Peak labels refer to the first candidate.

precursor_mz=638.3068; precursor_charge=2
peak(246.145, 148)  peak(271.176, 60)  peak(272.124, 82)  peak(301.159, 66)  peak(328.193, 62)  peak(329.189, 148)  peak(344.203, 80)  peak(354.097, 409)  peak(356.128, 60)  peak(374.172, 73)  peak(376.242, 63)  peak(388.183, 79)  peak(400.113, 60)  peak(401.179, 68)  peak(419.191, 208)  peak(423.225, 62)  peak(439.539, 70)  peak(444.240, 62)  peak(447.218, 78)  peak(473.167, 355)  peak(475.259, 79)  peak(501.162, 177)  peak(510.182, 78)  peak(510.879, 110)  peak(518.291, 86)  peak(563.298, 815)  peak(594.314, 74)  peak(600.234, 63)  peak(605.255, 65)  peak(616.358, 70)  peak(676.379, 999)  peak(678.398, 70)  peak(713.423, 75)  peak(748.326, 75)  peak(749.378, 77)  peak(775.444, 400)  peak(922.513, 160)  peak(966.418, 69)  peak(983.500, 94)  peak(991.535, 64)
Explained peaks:
354.097: b3
400.113: int TC[+47.9847]F
473.167: a4
501.162: b4
563.298: y5
600.234: b5
676.379: y6
775.444: y7
922.513: y8
Suggested sequence: TTC[+47.9847]FVLGMLSR
Assignment confidence: 40%
Observed mass: 1274.599 Da

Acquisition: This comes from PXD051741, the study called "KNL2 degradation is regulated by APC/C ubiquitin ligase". Origin (species): Arabidopsis thaliana. Sample details: extract: IgG bead affinity purification, in-gel tryptic digest. The proteins had been digested by trypsin. Mass spectrometer: maXis.